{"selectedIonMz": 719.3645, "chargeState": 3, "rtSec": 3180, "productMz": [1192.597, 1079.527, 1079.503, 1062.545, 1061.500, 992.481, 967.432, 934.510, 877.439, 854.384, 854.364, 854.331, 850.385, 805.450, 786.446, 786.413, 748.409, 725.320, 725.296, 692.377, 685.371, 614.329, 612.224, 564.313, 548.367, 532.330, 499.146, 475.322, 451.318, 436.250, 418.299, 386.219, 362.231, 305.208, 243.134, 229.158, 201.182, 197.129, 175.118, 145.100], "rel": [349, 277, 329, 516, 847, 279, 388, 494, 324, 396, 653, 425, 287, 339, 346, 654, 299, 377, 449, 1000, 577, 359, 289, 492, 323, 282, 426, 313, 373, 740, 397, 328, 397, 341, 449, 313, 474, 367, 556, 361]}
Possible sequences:
#1 (+304.21)-MQQLEQM(+15.99)LTALDQMR | tentative, 60%
#2 (+304.21)-MQQLEQMLTALDQM(+15.99)R | doubtful, 35%
Protein match: Signal transducer and activator of transcription (STAT3, A0ABI7ZCK2); Protein positions: 200-214; Neutral mass: 2155.072 Da
Annotation (first sequence):
y1	175.12
b1	436.25
b2	564.31
b3	692.38
b4	805.45
b5	934.51
b6	1062.55

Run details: The sample analysed here came from Felis catus. Conditions of this sample: time: 7 days post-infection. Proteins were subjected to digestion with trypsin. These spectra were measured on TripleTOF 5600.